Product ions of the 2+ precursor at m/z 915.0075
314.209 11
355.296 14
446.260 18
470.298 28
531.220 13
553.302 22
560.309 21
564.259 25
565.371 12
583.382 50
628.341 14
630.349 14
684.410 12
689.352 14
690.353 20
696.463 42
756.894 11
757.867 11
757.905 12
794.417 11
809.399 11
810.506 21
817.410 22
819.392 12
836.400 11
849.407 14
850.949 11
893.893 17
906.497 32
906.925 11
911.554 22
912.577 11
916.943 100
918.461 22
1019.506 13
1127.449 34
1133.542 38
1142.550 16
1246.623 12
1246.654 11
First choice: not identified

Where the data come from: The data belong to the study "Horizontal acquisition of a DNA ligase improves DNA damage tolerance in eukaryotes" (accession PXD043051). The sample derives from Adineta vaga. The protease here was trypsin. Instrument for these spectra: timsTOF Pro.